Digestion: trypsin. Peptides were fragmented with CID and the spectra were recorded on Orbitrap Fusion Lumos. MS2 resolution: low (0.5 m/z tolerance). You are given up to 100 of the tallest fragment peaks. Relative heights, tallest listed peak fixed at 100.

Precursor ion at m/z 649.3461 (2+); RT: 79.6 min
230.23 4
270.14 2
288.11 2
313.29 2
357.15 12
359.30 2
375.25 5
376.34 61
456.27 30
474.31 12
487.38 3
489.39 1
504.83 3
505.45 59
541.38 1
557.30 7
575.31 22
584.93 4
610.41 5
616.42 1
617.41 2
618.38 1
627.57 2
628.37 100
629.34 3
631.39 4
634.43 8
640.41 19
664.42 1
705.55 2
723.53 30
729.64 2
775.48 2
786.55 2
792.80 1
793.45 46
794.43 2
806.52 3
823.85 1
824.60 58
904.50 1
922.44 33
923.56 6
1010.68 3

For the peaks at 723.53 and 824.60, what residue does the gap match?
The gap comes to 101.07. The residue that fits is threonine (T), residue mass 101.05.

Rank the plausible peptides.
  (+42.01)-SSASVTAFEK(+229.16) [0.99]

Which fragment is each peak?
628.37 is b7-H2O+, 376.34 is y1+, 505.45 is y2+, 824.60 is y5+, 793.45 is b8+, 922.44 is b9+, 456.27 is b5-H2O+, 723.53 is y4+, 575.31 is b6+, 640.41 is p-H2O++, 474.31 is b5+, 357.15 is b4-H2O+, 634.43 is y3-H2O+, 557.30 is b6-H2O+, 375.25 is b4+, 584.93 is y9++, 1010.68 is y7+, 806.52 is y5-H2O+, 629.34 is b7-H2O+ iso1, 487.38 is y2-H2O+, 288.11 is b3+, 705.55 is y4-H2O+, 794.43 is b8+ iso1, 775.48 is b8-H2O+, 904.50 is b9-H2O+

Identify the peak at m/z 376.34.
m/z: 376.34 | Ion: y1+ | Description: the last residue (K), charge 1+